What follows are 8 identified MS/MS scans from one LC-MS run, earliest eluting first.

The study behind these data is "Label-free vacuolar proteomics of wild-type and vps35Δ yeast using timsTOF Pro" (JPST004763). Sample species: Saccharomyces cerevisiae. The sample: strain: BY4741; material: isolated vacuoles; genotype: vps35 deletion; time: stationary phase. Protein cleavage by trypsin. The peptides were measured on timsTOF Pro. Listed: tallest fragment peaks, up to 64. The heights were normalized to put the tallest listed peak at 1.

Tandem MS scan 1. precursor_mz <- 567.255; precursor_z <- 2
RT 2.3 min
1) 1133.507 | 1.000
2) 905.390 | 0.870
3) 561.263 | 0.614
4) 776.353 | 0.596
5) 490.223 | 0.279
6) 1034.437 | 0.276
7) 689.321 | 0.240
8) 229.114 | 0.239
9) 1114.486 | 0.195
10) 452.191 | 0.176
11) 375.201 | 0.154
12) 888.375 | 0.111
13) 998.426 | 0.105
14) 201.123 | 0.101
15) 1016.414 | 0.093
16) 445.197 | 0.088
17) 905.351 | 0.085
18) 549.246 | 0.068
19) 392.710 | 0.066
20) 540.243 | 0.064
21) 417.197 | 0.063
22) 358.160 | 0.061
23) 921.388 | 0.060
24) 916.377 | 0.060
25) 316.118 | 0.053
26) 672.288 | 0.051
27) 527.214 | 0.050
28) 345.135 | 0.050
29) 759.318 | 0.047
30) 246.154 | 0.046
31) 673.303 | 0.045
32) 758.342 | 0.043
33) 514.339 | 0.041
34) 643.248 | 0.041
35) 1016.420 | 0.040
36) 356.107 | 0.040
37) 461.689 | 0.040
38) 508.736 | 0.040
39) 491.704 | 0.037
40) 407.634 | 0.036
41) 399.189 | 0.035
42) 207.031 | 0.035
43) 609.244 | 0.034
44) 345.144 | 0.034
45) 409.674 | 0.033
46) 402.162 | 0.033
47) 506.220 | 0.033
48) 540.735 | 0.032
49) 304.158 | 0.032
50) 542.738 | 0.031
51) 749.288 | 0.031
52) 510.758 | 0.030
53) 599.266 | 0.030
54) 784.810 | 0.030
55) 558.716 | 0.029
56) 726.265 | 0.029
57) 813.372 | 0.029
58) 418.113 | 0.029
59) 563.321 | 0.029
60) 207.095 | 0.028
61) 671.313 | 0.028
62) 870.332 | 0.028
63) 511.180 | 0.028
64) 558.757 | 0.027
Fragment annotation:
* 201.123 = a2
* 229.114 = b2
* 246.154 = y2
* 358.160 = b3
* 375.201 = y3
* 402.162 = SQAD internal
* 417.197 = a4
* 445.197 = b4
* 490.223 = y4
* 561.263 = y5
* 671.313 = y6-H2O
* 672.288 = y6-NH3
* 689.321 = y6
* 758.342 = y7-H2O
* 759.318 = b7
* 776.353 = y7
* 870.332 = b8-H2O
* 888.375 = b8
* 905.390 = y8
* 1016.420 = y9-H2O
* 1034.437 = y9
* 1133.507 = parent
Best match: VEESQADEAR
Certainty: very high
Formula: C44H72N14O21
Theoretical neutral mass: 1132.4996 Da
Cleavages seen: 8 of 9
Species: Saccharomyces cerevisiae

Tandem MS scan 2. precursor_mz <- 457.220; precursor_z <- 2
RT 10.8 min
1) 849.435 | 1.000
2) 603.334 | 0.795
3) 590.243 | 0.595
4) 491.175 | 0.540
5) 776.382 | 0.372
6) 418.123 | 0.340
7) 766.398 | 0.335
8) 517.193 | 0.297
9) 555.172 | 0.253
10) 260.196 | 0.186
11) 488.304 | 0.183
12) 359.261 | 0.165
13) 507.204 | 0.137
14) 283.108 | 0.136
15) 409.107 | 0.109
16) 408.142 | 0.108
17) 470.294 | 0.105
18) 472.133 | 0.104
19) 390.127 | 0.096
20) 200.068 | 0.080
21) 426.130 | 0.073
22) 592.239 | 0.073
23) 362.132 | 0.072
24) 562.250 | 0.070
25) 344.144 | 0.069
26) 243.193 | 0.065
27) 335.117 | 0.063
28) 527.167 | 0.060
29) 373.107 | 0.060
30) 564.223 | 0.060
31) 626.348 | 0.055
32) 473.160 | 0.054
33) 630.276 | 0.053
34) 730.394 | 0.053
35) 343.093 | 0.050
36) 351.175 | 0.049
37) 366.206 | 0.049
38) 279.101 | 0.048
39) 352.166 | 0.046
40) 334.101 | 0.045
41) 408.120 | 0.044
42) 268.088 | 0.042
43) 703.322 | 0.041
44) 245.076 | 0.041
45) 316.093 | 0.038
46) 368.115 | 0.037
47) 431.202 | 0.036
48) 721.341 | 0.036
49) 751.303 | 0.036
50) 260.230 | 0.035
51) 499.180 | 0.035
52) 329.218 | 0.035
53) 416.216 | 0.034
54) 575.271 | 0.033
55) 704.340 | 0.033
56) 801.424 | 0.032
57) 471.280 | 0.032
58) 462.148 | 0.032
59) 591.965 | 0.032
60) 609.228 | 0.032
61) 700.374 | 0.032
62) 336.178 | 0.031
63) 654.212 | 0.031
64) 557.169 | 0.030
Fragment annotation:
* 260.196 = y2
* 283.108 = a2
* 344.144 = DEV internal
* 359.261 = y3
* 362.132 = b3-CH4SO
* 408.120 = b3-H2O
* 426.130 = b3
* 470.294 = y4-H2O
* 471.280 = y4-NH3
* 488.304 = y4
* 491.175 = b4-CH4SO
* 507.204 = YDEV internal
* 555.172 = b4
* 590.243 = b5-CH4SO
* 603.334 = y5
* 703.322 = b6-CH4SO
* 766.398 = y6
Best match: M[+15.9949]YDEVLK
Certainty: very high
Formula: C40H64N8O14S
Theoretical neutral mass: 912.4263 Da
Cleavages seen: 5 of 6
Species: Saccharomyces cerevisiae

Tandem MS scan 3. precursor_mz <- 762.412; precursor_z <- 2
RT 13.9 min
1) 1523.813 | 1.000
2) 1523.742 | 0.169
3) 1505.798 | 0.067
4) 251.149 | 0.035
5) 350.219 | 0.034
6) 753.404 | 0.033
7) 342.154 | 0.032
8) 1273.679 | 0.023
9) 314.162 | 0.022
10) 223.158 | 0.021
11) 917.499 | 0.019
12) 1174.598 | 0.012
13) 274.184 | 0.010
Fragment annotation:
* 223.158 = a2
* 251.149 = b2
* 274.184 = y2
* 350.219 = b3
* 753.404 = parent-H2O(2+)
* 917.499 = y8
* 1174.598 = y10
* 1273.679 = y11
* 1523.813 = parent
Best match: HIVQENSLSLEVR
Certainty: high
Formula: C65H110N20O22
Theoretical neutral mass: 1522.8104 Da
Cleavages seen: 4 of 12
Species: Saccharomyces cerevisiae

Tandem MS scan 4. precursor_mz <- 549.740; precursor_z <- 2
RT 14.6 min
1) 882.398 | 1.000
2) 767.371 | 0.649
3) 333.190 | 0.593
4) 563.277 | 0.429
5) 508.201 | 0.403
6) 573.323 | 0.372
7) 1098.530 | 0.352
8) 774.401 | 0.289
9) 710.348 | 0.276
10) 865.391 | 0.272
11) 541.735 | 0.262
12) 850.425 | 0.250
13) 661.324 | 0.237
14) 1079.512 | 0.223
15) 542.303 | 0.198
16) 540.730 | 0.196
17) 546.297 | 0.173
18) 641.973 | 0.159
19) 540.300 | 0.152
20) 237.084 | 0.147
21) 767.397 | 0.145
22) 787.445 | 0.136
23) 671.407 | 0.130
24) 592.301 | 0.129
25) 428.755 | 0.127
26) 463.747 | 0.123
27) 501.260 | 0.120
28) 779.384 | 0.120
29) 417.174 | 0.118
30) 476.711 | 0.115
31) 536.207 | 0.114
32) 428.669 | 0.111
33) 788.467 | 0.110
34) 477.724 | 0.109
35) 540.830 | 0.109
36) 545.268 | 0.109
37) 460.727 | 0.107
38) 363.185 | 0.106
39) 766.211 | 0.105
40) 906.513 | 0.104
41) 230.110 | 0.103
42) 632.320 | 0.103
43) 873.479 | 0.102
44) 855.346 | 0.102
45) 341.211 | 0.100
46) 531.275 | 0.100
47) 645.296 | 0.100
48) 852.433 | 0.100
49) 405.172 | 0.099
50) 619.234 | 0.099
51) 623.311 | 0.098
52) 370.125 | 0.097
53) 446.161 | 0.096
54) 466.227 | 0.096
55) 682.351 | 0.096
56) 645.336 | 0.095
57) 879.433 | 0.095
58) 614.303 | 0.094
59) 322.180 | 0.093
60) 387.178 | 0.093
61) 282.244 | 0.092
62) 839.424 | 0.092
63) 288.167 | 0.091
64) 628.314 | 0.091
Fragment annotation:
* 333.190 = y2
* 417.174 = ETW internal
* 508.201 = a5
* 536.207 = b5
* 540.730 = parent-H2O(2+)
* 545.268 = y4-H2O
* 563.277 = y4
* 710.348 = y5
* 767.371 = y6
* 882.398 = y7
Best match: DTDGFETWK
Certainty: very high
Formula: C49H67N11O18
Theoretical neutral mass: 1097.4666 Da
Cleavages seen: 5 of 8
Species: Saccharomyces cerevisiae

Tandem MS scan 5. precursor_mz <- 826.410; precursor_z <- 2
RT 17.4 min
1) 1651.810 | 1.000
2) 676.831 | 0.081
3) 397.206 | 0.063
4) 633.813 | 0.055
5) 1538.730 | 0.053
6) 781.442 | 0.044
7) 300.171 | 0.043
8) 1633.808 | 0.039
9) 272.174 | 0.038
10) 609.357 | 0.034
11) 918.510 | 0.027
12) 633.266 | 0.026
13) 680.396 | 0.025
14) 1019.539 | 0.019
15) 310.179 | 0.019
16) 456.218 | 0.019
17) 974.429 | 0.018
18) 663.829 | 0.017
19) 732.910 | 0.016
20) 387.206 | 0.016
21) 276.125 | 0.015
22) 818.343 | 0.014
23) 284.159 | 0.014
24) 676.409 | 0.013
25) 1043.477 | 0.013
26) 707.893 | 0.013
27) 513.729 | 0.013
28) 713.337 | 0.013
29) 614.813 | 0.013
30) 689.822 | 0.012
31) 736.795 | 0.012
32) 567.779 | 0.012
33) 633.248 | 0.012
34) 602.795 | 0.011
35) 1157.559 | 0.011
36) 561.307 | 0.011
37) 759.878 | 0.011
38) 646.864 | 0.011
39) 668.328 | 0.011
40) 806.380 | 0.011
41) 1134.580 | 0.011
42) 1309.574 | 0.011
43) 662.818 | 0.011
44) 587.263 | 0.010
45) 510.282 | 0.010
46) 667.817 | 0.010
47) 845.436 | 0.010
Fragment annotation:
* 272.174 = a2
* 300.171 = b2
* 310.179 = y2
* 387.206 = b3
* 397.206 = y3
* 510.282 = y9(2+)
* 609.357 = y5
* 633.266 = b5
* 662.818 = b12-H2O(2+)
* 667.817 = y12-H2O(2+)
* 668.328 = y12-NH3(2+)
* 676.831 = y12(2+)
* 680.396 = y6
* 781.442 = y7
* 918.510 = y8
* 1019.539 = y9
* 1043.477 = b9
* 1134.580 = y10
* 1538.730 = y13
* 1651.810 = parent
Best match: LWSMDTHTALVSYK
Certainty: very high
Formula: C75H114N18O22S
Theoretical neutral mass: 1650.8076 Da
Cleavages seen: 11 of 13
Species: Saccharomyces cerevisiae

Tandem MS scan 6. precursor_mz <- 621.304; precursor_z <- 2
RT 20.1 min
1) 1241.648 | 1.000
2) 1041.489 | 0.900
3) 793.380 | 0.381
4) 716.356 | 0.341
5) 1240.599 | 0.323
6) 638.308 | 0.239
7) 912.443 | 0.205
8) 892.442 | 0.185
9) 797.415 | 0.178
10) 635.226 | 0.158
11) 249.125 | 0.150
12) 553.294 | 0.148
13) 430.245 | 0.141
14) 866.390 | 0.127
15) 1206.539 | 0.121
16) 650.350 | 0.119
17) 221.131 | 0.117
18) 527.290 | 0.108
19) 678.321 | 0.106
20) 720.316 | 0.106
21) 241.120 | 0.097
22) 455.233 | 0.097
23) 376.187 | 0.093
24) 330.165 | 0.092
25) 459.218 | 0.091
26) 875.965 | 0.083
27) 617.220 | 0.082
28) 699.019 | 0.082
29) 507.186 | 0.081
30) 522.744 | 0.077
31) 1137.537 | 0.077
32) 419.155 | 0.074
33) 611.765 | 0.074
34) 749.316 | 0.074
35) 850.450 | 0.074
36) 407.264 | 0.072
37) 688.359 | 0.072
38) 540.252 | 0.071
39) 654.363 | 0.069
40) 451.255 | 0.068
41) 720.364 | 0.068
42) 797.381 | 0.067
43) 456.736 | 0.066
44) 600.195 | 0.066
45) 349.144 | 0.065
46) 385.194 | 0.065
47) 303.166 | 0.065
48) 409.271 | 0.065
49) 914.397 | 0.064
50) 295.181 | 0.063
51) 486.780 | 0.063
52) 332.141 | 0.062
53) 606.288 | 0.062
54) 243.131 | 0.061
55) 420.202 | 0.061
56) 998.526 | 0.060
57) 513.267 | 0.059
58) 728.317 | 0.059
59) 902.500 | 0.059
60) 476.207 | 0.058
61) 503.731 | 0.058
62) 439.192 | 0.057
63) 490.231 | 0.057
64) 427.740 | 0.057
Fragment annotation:
* 330.165 = b3
* 376.187 = DIF internal
* 407.264 = y3
* 650.350 = y5
* 720.316 = b6
* 797.415 = y6
* 912.443 = y7
* 1041.489 = y8
Best match: TVEDFQDIFK
Certainty: very high
Formula: C57H84N12O19
Theoretical neutral mass: 1240.5976 Da
Cleavages seen: 6 of 9
Species: Saccharomyces cerevisiae

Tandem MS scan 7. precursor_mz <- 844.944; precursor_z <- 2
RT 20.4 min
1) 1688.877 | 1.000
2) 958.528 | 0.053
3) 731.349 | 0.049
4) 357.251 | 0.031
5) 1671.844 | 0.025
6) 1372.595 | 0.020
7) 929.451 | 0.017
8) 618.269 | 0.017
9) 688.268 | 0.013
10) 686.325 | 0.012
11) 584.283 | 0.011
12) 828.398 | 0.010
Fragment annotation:
* 357.251 = y3
* 618.269 = b5
* 731.349 = b6
* 828.398 = b7
* 929.451 = b8
* 958.528 = y8
* 1688.877 = parent
Best match: FPVNC[+57.0215]LPTFQQPLK
Certainty: high
Formula: C79H121N19O20S
Theoretical neutral mass: 1687.8756 Da
Cleavages seen: 5 of 13
Species: Saccharomyces cerevisiae

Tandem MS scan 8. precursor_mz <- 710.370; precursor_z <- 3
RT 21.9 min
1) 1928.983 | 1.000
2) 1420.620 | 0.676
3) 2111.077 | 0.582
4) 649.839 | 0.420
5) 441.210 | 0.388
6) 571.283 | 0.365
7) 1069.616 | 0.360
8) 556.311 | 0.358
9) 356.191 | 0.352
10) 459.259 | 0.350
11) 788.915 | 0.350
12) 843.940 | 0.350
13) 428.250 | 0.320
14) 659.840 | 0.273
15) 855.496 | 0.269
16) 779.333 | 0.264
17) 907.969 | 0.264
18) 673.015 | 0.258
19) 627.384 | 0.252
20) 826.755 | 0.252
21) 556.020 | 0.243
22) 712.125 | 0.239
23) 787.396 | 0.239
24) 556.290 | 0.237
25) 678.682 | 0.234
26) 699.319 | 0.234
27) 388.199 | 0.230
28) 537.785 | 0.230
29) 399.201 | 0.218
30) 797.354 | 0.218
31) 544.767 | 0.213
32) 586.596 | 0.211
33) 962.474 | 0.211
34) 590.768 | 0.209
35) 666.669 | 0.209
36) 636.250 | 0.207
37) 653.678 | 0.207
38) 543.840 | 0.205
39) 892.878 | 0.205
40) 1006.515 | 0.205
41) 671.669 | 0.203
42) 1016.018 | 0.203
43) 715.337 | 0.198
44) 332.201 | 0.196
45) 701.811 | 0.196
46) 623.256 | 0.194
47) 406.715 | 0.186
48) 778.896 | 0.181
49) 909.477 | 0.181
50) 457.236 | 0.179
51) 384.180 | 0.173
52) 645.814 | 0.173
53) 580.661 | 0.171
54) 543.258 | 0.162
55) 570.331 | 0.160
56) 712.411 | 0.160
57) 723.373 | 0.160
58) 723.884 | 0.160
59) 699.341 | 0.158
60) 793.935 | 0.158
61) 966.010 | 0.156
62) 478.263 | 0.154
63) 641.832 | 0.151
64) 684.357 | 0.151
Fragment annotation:
* 356.191 = NQL internal
* 406.715 = y7(2+)
* 457.236 = TNQL internal
* 556.311 = b5
* 571.283 = y5
* 649.839 = y11(2+)
* 684.357 = b6
* 699.341 = y6
* 723.373 = y12(2+)
* 778.896 = y13-NH3(2+)
* 787.396 = y13(2+)
* 843.940 = y14(2+)
* 907.969 = y15(2+)
* 1006.515 = y17-H2O(2+)
* 1928.983 = y16
Best match: VTNQLQFPEFLLQAHSEK
Certainty: very high
Formula: C97H149N25O29
Theoretical neutral mass: 2128.0953 Da
Cleavages seen: 9 of 17
Species: Saccharomyces cerevisiae